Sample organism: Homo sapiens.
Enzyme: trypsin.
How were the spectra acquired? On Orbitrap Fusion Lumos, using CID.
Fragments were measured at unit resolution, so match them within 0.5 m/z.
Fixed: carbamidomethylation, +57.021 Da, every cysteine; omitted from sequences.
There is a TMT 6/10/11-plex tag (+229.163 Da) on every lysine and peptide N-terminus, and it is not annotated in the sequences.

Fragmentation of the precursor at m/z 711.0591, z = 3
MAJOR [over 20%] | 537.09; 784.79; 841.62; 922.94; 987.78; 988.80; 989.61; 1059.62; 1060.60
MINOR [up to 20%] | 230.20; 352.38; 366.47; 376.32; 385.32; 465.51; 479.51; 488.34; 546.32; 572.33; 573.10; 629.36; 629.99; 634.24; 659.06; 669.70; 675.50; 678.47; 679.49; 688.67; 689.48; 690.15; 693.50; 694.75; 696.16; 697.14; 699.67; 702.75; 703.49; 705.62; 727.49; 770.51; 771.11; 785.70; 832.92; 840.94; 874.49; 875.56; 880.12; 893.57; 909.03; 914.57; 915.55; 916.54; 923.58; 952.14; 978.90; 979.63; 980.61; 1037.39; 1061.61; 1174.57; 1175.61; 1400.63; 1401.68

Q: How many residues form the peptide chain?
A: Number of residues: 14.

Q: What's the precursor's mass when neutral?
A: 2130.155 Da, obtained as 3 × (m/z − 1.00728).

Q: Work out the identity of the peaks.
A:
| m/z | ion |
|---|---|
| 479.51 | b(5) 2+ |
| 537.09 | b(6) 2+ |
| 546.32 | y(4)-H2O |
| 572.33 | b(7) 2+ |
| 629.36 | b(8) 2+ |
| 702.75 | b(9) 2+ |
| 727.49 | y(5) |
| 784.79 | b(10) 2+ |
| 840.94 | b(11) 2+ |
| 874.49 | y(6) |
| 922.94 | y(13) 2+ or b(12) 2+ |
| 1059.62 | y(8) |
| 1174.57 | y(9) |
| 1400.63 | y(11) |

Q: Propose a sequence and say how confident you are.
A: GSKPEDANFYLYLR, probability 0.99